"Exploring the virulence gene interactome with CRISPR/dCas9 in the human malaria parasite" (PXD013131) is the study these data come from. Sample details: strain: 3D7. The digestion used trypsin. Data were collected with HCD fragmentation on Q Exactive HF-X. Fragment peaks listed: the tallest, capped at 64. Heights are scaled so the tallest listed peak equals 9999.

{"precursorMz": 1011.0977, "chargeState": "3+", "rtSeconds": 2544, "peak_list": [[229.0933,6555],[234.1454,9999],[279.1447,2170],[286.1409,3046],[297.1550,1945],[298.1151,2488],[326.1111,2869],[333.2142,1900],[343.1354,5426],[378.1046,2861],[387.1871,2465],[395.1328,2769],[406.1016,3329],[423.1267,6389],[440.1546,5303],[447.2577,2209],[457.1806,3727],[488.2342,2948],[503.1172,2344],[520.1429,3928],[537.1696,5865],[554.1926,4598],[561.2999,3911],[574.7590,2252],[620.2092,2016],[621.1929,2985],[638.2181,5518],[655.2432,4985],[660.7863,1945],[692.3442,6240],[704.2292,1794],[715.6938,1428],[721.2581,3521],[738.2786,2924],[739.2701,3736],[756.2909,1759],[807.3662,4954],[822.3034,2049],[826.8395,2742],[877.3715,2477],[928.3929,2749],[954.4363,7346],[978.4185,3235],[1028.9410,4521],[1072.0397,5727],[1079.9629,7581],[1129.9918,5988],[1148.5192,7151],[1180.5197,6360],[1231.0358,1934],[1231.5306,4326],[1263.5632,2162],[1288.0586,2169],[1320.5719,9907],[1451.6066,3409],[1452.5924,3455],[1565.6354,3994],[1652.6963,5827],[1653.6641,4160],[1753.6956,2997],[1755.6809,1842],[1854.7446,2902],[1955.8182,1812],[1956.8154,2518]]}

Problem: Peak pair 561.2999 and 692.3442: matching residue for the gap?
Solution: The spacing of 131.0443 matches methionine (M), whose residue mass is 131.0405.

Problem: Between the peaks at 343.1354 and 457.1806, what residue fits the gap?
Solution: That is a gap of 114.0452, so it matches asparagine (N) (residue mass 114.0429).

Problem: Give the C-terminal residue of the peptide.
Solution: Lysine, i.e. K.

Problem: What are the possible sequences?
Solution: GGNNNNTTTTTTTTSNMGDGHFDMNNVSK [almost certain]

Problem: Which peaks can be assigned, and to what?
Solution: 234.15 y2 | 333.21 y3 | 447.26 y4 | 561.30 y5 | 692.34 y6 | 807.37 y7 | 954.44 y8 | 1148.52 y10 | 574.76 y10(2+) | 1263.56 y11 | 1320.57 y12 | 660.79 y12(2+) | 1451.61 y13 | 1565.64 y14 | 1652.70 y15 | 826.84 y15(2+) | 877.37 y16(2+) | 1955.82 y18 | 978.42 y18(2+) | 1028.94 y19(2+) | 1129.99 y21(2+) | 1180.52 y22(2+) | 1231.04 y23(2+) | 1288.06 y24(2+) | 229.09 b3 | 343.14 b4 | 457.18 b5 | 326.11 b4-17 | 440.15 b5-17 | 554.19 b6-17 | 655.24 b7-17 | 756.29 b8-17 | 1231.53 y23(2+)+i | 1956.82 y18+i

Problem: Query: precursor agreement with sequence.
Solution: The m/z calculates to 1011.0966, so the error is +1.1 ppm.